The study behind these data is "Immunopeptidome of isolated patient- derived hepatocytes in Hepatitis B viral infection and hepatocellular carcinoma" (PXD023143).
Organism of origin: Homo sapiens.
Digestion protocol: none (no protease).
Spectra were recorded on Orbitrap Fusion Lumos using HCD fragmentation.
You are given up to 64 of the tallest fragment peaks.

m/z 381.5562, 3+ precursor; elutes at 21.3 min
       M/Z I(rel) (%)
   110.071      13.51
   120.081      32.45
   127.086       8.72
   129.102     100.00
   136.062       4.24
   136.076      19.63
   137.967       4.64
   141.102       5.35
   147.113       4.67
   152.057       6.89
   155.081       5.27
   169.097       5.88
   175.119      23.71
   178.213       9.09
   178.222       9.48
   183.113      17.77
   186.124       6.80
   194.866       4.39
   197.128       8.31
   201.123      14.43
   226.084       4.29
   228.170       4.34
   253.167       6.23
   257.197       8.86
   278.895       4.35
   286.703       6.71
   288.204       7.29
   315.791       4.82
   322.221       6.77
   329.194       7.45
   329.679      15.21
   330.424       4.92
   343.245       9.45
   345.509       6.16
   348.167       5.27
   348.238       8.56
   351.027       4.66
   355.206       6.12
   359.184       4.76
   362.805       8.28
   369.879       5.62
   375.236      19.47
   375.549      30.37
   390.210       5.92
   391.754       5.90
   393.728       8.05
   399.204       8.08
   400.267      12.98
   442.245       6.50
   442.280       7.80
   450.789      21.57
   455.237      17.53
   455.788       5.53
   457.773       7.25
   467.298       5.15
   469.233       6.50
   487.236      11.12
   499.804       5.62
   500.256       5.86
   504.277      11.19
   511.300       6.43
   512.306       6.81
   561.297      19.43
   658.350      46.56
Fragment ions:
y1 +R	175.119
y2 +L	288.204
y3 +S	375.236
y4 +E	504.277
y5 +G	561.297
y6 +P	658.350
y6(2+)	329.679
y7(2+) +K	393.728
y8(2+) +K	457.773
b4-18	467.298
a2	201.123
prec-18(3+)	375.549
Rank 1: EVKKPGESLR
Reliability: high, 99%
Lower-ranked matches: n/a
Modified residues: none | Molecular formula: C49H87N15O16 | Precursor mass error: +1.1 ppm | Share of listed intensity explained: 29% | Cleavages seen: 8 of 9 | Neutral mass: 1141.647 Da | Order not fixed by the main ion series: E1-V2